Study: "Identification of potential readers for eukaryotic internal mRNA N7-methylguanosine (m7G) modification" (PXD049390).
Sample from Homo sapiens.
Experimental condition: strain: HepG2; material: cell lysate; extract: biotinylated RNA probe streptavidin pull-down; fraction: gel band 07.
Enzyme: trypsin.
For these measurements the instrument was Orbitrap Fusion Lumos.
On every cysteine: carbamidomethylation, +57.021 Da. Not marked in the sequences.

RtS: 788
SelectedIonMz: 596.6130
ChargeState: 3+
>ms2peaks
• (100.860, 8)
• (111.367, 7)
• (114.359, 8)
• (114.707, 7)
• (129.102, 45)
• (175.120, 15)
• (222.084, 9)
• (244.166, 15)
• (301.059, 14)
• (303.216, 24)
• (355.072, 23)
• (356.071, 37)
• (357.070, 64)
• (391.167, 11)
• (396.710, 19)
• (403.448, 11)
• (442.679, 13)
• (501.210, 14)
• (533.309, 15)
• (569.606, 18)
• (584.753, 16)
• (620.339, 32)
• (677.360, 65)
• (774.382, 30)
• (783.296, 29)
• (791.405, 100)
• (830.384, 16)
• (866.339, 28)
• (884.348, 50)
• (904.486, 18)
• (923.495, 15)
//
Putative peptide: KDM[+15.9949]YNDTLNGSTEKR (near certain)
Precursor error: +0.9 ppm
Share of listed intensity explained: 57%
Bond coverage: 9 of 14
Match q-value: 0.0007
Protein: KH domain-containing RNA-binding protein QKI (QKI, Q96PU8)
Protein positions: 54-68
Organism: Homo sapiens
Observed mass: 1786.817 Da
Identified fragments:
ion	m/z
y1+	175.12
y2+	303.22
b3+	391.17
b7++	442.68
y4+	533.31
b10++	584.75
y5+	620.34
y6+	677.36
y7-NH3+	774.38
b6+	783.30
y7+	791.41
b7-H2O+	866.34
b7+	884.35
y8+	904.49